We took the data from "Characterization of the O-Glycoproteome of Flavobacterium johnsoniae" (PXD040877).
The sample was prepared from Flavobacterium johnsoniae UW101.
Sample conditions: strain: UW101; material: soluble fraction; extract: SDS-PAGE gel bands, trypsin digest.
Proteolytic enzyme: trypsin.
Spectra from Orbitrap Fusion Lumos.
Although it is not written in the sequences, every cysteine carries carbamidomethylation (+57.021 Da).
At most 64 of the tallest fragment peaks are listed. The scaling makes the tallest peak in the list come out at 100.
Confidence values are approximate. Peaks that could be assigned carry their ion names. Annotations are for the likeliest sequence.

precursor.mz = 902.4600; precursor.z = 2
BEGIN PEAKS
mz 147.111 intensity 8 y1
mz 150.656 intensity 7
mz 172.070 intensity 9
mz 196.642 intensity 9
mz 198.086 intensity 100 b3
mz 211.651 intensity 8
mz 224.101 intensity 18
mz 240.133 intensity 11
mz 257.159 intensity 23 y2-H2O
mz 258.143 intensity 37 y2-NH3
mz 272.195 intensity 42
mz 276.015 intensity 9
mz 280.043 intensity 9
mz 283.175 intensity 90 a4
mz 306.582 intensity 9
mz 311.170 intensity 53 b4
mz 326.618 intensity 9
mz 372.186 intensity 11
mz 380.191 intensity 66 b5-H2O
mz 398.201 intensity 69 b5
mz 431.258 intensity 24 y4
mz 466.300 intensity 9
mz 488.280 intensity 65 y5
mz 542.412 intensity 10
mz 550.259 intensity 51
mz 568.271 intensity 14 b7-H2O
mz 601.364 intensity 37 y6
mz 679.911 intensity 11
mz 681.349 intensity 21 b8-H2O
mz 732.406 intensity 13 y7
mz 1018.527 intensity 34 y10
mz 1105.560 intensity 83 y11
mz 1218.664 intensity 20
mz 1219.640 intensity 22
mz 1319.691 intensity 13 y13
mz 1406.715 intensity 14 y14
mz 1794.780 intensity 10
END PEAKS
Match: (+26)-GGGLSSTISGTQMLGGVQK
How sure: probable, 85%
Other candidates: something unlisted, unlikely, 15%
Monoisotopic mass: 1802.9196 Da
Explained intensity: 73%
Bond coverage: 11 of 18
Organism: Flavobacterium johnsoniae
Neutral mass: 1802.905 Da
Residues whose order the peaks leave open: G1-G3, T7-I8, G10-Q12, G16-Q18